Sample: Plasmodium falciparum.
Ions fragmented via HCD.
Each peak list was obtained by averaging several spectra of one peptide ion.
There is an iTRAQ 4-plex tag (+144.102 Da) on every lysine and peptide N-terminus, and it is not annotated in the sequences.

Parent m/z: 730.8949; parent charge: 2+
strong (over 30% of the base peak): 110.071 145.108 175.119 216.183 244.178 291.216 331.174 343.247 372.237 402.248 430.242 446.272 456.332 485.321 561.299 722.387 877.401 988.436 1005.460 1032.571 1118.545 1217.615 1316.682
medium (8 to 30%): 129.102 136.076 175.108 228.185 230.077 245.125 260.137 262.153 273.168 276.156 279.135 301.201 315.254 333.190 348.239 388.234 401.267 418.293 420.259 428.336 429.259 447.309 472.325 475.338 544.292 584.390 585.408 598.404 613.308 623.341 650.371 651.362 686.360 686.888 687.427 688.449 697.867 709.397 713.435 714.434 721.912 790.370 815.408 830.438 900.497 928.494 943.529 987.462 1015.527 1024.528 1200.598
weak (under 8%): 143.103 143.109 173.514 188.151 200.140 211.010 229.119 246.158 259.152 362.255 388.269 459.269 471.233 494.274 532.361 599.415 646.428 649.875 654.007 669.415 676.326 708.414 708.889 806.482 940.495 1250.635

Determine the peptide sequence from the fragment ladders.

Neutral mass 1459.775 Da (precursor m/z 730.8949, 2+).

y ions: C-terminus first, starting mass water plus a proton (19.018):
y1 175.119: +156.101 = R
y2 262.153: +87.034 = S
y3 333.190: +71.037 = A
y4 446.272: +113.082 = L/I
y5 561.299: +115.027 = D
y6 676.326: +115.027 = D
y7 790.370: +114.044 = N
y8 877.401: +87.031 = S
y9 1005.460: +128.059 = Q
y10 1118.545: +113.085 = L/I
y11 1217.615: +99.070 = V
Delta (MH+ - last y): 243.17 = V with the terminal +144.10

Here is the b series, read from the N-terminus and starting from a proton (1.007):
b1 244.178: +243.171 = V with the terminal +144.10
b2 343.247: +99.069 = V
b3 456.332: +113.085 = L/I
b4 584.390: +128.058 = Q
b? 900.497: +316.107 = an unresolved gap
b? 1015.527: +115.030 = D

The peptide comes out as VVIQSNDDIASR, calculated mass 1459.775 Da. The mass differences alone cannot distinguish L from I.

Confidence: 99%
What each peak is:
145.108 → tag ion
175.119 → y1
216.183 → a1
229.119 → DI internal
230.077 → ND internal
244.178 → b1
245.125 → y2-NH3
262.153 → y2
315.254 → a2
333.190 → y3
343.247 → b2
428.336 → a3
446.272 → y4
456.332 → b3
561.299 → y5
584.390 → b4
676.326 → y6
722.387 → parent-NH3(2+)
790.370 → y7
877.401 → y8
900.497 → b7
988.436 → y9-NH3
1005.460 → y9
1015.527 → b8
1118.545 → y10
1200.598 → y11-NH3
1217.615 → y11